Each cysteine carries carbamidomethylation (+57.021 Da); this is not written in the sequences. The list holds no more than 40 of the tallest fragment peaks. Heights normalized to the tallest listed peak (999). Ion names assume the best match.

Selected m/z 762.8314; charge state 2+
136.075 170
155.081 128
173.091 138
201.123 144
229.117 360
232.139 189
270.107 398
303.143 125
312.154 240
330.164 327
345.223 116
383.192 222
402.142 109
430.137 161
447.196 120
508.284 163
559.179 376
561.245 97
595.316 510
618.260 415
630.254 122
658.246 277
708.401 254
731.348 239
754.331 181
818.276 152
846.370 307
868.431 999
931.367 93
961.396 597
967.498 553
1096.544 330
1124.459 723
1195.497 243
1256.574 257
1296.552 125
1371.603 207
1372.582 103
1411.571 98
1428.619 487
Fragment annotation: 1124.459 = y10; 961.396 = y9; 618.260 = y6; 229.117 = b2; 330.164 = b3; 846.370 = y8; 1195.497 = y11; 312.154 = b3-H2O; 731.348 = y7; 383.192 = b4-H2O; 136.075 = imm(Y); 201.123 = a2; 173.091 = int TA; 155.081 = int TA-H2O; 303.143 = y2; 1296.552 = y12; 447.196 = y4; 1411.571 = y13
Peptide call: LDTAYDDLGNSGHF
Probability correct: 99%
Also possible: none close
Molecular formula: C66H93N17O25; Monoisotopic mass: 1523.6529 Da; Precursor mass error: -3.0 ppm; Intensity explained: 43%; Source protein: Dipeptidyl peptidase 1 (CTSC, P53634); Taxon: Homo sapiens; Neutral mass: 1523.648 Da; Termini: one end was not made by the enzyme; Order not fixed by the main ion series: G9-N10, S11-G12, H13-F14

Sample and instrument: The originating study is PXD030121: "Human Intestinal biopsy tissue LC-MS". Sample species: Homo sapiens. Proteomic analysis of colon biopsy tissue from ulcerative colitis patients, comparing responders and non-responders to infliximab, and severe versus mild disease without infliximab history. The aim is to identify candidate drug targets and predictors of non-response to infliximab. The peptides come from proteins digested with trypsin. Mass spectrometer: Orbitrap Exploris 480. Fragmentation method: HCD.